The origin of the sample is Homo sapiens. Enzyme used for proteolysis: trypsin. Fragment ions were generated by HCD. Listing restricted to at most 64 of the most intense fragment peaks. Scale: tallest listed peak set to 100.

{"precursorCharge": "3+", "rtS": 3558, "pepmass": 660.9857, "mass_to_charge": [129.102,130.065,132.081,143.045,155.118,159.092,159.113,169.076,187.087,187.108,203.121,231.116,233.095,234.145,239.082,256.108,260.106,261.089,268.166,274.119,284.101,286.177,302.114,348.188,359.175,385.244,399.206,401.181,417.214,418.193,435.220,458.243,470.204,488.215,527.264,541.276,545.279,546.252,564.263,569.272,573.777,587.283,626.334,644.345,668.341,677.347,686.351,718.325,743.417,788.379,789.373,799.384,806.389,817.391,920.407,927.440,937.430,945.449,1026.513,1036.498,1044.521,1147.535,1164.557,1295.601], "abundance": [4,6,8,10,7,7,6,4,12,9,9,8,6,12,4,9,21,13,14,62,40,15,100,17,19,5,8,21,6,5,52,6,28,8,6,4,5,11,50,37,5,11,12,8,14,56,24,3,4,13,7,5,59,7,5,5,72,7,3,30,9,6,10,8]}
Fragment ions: {"y2": 234.145, "y3": 348.188, "y4": 435.220, "y5": 564.263, "y6": 677.347, "y7": 806.389, "y8": 937.430, "y9": 1036.498, "y10": 1164.557, "y11": 1295.601, "b2": 302.114, "b3": 401.181, "b4": 488.215, "b5": 587.283, "b6": 686.351, "b7": 817.391, "b8": 945.449, "b9": 1044.521, "y1-H2O": 129.102, "y4-H2O": 417.214, "y4-NH3": 418.193, "y5-H2O": 546.252, "y7-H2O": 788.379, "y8-NH3": 920.407, "y10-NH3": 1147.535, "y10-H2O²⁺": 573.777, "b2-H2O": 284.101, "b4-H2O": 470.204, "b5-H2O": 569.272, "b6-H2O": 668.341, "b7-H2O": 799.384, "b8-H2O": 927.440, "b9-H2O": 1026.513, "a2": 274.119, "int. VS-CO": 159.113, "int. VS": 187.108, "int. VM-CO": 203.121, "int. VM": 231.116, "int. ME-CO": 233.095, "int. MQ": 260.106, "int. ME": 261.089, "int. VSV-H2O": 268.166, "int. VSV": 286.177, "int. VMQ": 359.175, "int. VSVV": 385.244, "int. VVMQ": 458.243, "imm. W": 159.092}
Top hit: DWVSVVMQVMELESNSK (prob. 0.99)
Calculated mass: 1979.9332 Da
Precursor error: +1.0 ppm
Backbone bonds with an ion: 14 of 16
Protein's organism: Homo sapiens
Measured neutral mass: 1979.935 Da
Order not shown by the fragments: D1-W2, S16-K17